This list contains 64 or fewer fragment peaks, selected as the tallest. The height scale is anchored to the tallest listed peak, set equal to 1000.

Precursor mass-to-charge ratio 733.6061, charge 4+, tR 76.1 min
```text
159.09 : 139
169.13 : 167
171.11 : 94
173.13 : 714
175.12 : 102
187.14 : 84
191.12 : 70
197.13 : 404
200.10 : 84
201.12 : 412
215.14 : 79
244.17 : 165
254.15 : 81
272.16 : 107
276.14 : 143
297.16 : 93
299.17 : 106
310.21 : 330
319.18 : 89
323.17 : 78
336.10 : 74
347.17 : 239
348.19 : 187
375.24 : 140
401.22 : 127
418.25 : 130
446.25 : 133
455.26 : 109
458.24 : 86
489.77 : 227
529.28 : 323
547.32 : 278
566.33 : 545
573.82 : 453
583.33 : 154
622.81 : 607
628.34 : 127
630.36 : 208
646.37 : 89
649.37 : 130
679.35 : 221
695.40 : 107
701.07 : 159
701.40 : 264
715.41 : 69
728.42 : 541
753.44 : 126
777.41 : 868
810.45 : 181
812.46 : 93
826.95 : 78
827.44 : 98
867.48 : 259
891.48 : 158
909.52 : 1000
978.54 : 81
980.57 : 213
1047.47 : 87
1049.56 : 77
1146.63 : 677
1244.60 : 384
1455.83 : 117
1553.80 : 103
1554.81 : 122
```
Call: VATLAEGKEWSLESSPAQNWT[+79.9663]PPQPK
Confidence: 0.55
Also possible: none found
Neutral mass: 2930.395 Da
Labelled peaks:
159.09  immonium W
171.11  b2
244.17  y2
254.15  b3-H2O
272.16  b3
566.33  y5
649.37  y6-H3PO4
1047.47  y8

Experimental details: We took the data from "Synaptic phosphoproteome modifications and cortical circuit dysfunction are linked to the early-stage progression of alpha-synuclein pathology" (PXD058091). The sample was prepared from Mus musculus. Sample conditions: strain: C57; material: sensorimotor cortex homogenate; treatment: alpha-synuclein preformed fibrils; time: 3 months post-injection; extract: phosphopeptide enrichment (PolyMAC). The protease used was trypsin. MS2 spectra: HCD, acquired on Orbitrap Fusion Lumos.